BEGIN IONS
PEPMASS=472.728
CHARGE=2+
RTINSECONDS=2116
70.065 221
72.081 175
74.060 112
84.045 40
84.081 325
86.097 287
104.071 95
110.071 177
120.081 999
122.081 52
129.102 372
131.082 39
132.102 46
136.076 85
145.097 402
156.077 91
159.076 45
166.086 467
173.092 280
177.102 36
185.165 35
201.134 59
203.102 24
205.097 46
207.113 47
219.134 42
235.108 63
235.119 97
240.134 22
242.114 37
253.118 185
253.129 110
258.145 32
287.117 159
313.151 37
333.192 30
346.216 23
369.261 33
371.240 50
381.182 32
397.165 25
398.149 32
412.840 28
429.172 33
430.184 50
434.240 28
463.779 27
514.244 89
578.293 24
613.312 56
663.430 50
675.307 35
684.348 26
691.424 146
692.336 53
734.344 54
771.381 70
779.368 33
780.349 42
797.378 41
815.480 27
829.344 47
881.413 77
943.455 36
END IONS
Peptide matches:
1. FGKTSGNSF | confident, 99%
PTMs: none; Elemental formula: C42H61N11O14; Bond coverage: 7 of 8; Source protein: Breast cancer type 2 susceptibility protein (BRCA2, P51587); Residues: 266-274; Species: Homo sapiens; Observed mass: 943.441 Da; Order taken from the database: S5-G6
Ion assignments:
imm(T): 74.060
imm(K-NH3): 84.081
imm(F): 120.081
y1: 166.086
a2: 177.102
b2: 205.097
y2-H2O: 235.108
y2: 253.118
b3: 333.192
b8-H2O^2: 381.182
b4: 434.240
b6: 578.293
b7-NH3: 675.307
b7: 692.336
b8: 779.368
y8-NH3: 780.349
y8: 797.378

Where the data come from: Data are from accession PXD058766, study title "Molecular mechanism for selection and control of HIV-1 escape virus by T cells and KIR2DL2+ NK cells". The study's record names Homo sapiens and Human immunodeficiency virus 1. Sample conditions: strain: CD4.221-C*12:02; material: B lymphoblastoid cells; treatment: HIV-1 NL4-3 PolV472A infection; genotype: virus Pol V472A mutant; time: 3 days post infection; extract: HLA class I peptides (W6/32 immunoprecipitation); fraction: odd fraction pool. Protease digestion: not performed. Measured on Q Exactive HF.